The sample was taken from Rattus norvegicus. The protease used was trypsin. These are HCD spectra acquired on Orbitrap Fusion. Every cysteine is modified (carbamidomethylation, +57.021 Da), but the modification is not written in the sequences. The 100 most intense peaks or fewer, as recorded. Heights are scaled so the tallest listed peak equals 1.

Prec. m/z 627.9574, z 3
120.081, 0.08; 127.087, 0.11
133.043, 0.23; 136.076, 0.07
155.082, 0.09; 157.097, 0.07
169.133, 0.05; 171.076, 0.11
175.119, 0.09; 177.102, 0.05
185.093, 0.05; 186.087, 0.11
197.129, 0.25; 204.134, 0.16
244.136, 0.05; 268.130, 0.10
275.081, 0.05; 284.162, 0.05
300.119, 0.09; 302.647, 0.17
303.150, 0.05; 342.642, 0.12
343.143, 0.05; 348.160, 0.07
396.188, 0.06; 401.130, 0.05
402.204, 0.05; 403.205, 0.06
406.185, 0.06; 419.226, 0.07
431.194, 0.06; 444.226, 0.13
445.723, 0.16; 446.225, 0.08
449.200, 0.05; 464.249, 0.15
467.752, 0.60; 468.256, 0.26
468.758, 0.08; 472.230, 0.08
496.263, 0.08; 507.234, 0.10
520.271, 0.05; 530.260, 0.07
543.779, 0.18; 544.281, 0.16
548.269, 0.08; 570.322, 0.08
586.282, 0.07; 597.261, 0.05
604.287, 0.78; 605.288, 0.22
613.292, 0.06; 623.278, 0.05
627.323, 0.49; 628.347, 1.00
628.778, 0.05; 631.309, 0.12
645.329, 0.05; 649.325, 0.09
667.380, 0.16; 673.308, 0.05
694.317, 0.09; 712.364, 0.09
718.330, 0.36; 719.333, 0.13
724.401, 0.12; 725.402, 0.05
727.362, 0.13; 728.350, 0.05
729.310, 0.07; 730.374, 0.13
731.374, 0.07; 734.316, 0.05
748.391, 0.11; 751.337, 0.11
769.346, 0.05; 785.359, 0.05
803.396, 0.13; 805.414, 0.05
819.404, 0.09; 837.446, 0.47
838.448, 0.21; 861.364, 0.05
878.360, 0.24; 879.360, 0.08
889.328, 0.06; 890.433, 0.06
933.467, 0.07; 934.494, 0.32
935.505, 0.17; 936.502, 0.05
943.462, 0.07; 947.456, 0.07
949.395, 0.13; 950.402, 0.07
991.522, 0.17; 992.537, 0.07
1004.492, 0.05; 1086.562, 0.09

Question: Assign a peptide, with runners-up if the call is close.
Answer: SPYTVTVGQACNPTACR (0.99)

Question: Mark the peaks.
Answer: immonium C(cam) at 133.043, immonium Y at 136.076, a2 at 157.097, y1 at 175.119, b2 at 185.093, y5²⁺ at 302.647, y5²⁺+i at 303.150, b3 at 348.160, y3 at 406.185, b4-H2O at 431.194, b4 at 449.200, y4 at 507.234, b5-H2O at 530.260, b5 at 548.269, y5-H2O at 586.282, y5 at 604.287, y5+i at 605.288, b6-H2O at 631.309, b6 at 649.325, y6 at 718.330, y6+i at 719.333, b7-H2O at 730.374, b7-H2O+i at 731.374, b7 at 748.391, b8 at 805.414, y7 at 878.360, y7+i at 879.360, b9 at 933.467, y8 at 949.395, y8+i at 950.402, b10 at 1004.492

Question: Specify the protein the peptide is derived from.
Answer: Filamin A (Flna, A0A8I5ZV49), residues 468 to 484.

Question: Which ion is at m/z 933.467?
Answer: The peak at m/z 933.467 belongs to b9, i.e. the first 9 residues (SPYTVTVGQ), charge 1+.